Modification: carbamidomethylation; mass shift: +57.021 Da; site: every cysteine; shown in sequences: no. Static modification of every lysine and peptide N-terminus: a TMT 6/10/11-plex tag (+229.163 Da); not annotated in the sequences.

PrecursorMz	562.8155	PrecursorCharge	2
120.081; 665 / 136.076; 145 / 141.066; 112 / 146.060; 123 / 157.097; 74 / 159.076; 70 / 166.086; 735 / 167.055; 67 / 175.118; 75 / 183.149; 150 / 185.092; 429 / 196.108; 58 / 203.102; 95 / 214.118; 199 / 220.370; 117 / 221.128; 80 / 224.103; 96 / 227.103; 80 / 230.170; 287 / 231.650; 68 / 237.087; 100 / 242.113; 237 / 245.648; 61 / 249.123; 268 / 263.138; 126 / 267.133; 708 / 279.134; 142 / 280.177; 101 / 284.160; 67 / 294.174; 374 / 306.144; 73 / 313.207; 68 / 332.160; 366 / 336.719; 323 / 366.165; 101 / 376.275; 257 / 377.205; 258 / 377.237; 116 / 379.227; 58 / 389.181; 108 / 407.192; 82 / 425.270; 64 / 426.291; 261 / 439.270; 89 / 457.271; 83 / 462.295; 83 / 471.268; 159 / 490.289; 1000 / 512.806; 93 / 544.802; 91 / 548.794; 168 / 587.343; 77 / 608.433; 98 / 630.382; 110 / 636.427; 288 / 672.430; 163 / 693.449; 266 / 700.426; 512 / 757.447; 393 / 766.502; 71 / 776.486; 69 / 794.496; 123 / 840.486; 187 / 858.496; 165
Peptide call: M[Oxidation]LPIGTTF
Estimated confidence: very strong, 99%
Mods: oxidation on M1
Calculated monoisotopic mass: 1123.6150 Da
Precursor mass error: +1.3 ppm
Share of listed intensity explained: 59%
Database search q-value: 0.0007
Measured neutral mass: 1123.616 Da
Cleavage: one end was not made by the enzyme
Order not shown by the fragments: none
Peak identities: 120.081 imm. F, 141.066 int. GT-H2O, 159.076 int. GT, 166.086 y1, 185.092 int. TT-H2O, 203.102 int. TT, 230.170 cleaved tag, 249.123 y2-H2O, 267.133 y2, 377.205 b1, 407.192 y4-H2O, 426.291 b2-CH4SO, 462.295 a2, 490.289 b2, 587.343 b3, 636.427 b4-CH4SO, 672.430 a4, 693.449 b5-CH4SO, 700.426 b4, 757.447 b5, 794.496 b6-CH4SO, 840.486 b6-H2O, 858.496 b6

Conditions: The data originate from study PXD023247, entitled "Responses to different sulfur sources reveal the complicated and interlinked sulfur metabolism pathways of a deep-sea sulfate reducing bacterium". In terms of species, the sample is from Oceanidesulfovibrio marinus. Cleaved with trypsin. Setup: Q Exactive Plus, HCD.